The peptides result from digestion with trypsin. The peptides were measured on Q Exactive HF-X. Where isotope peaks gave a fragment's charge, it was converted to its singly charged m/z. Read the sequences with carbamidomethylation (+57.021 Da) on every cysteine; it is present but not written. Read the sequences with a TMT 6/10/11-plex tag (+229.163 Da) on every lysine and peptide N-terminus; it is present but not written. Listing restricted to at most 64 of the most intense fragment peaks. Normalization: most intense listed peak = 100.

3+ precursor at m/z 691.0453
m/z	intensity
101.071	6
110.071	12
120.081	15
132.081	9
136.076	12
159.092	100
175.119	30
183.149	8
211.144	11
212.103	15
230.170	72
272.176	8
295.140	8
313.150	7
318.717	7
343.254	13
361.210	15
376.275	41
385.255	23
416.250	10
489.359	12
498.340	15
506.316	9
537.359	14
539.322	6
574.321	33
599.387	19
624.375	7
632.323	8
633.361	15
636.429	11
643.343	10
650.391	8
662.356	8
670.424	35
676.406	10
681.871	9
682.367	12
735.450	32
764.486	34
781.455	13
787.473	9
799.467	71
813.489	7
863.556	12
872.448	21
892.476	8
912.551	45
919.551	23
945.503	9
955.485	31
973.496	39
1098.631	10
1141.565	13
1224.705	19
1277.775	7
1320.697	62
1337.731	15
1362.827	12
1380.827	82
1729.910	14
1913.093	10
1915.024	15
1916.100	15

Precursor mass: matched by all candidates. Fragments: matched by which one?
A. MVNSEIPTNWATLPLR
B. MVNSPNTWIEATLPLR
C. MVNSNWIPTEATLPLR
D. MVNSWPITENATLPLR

B; MVNSPNTWIEATLPLR. Matches (b and y ions) = 7 for A, 12 for B, 8 for C and 8 for D.

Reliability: 99%
Ion assignments:
- 159.092: Imm-W
- 230.170: intact tag
- 799.467: y(7)
- 912.551: y(8)
- 973.496: b(7)
- 670.424: y(6)
- 574.321: b(3)
- 955.485: b(7)-H2O
- 175.119: y(1)
- 385.255: y(3)
- 872.448: b(6)
- 599.387: y(5)
- 498.340: y(4)
- 361.210: b(1)
- 212.103: int(PN)
- 781.455: y(7)-H2O
- 1141.565: b(8)-H2O
- 211.144: int(LP)
- 643.343: b(4)-H2O
- 1098.631: y(9)
- 945.503: a(7)
- 295.140: int(PNT-H2O)
- 183.149: int(LP-CO)
- 313.150: int(PNT)